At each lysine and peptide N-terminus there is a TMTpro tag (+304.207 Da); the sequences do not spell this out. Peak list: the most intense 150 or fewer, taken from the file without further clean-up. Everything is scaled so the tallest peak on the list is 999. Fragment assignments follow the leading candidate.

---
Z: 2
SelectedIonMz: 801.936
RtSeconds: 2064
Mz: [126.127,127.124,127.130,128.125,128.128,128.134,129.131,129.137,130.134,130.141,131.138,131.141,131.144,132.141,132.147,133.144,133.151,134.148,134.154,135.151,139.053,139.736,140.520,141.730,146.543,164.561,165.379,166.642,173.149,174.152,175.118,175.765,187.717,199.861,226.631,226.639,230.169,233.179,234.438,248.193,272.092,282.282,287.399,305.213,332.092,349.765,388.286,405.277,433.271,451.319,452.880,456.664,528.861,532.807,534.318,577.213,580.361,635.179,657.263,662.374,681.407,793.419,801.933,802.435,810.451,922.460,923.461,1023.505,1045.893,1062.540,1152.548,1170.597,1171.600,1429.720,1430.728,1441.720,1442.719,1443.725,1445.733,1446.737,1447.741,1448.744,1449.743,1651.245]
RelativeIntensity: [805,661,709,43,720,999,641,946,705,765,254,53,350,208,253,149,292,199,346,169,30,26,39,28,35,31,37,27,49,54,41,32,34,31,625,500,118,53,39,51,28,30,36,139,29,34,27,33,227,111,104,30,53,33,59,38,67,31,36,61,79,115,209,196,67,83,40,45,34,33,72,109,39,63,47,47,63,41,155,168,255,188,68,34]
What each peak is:
451.319	y1
580.361	y2
681.407	y3
810.451	y4
1170.597	y7
433.271	b1
534.318	b2
662.374	b3
793.419	b4
922.460	b5
1023.505	b6
1152.548	b7
405.277	a1
801.933	parent^2+
305.213	whole tag
126.127	reporter
127.124	reporter
127.130	reporter
128.125	reporter
128.128	reporter
128.134	reporter
129.131	reporter
129.137	reporter
130.134	reporter
130.141	reporter
131.138	reporter
131.141	reporter
131.144	reporter
132.141	reporter
132.147	reporter
133.144	reporter
133.151	reporter
134.148	reporter
134.154	reporter
135.151	reporter
802.435	parent^2+ isotope
923.461	b5 isotope
1171.600	y7 isotope
Hits: {"QTQMETEK": "firm"}
Matched intensity: 75%; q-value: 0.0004; Species: Mus musculus; Neutral mass: 1601.857 Da; Order not shown by the fragments: none

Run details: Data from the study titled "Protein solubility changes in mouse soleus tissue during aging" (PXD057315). This sample is of Mus musculus origin. Recorded for this sample: run type: fraction series; material: soleus muscle; fraction: 54. Digestion protease: trypsin. Mass spectrometer: Orbitrap Exploris 480. Fragmentation method: HCD.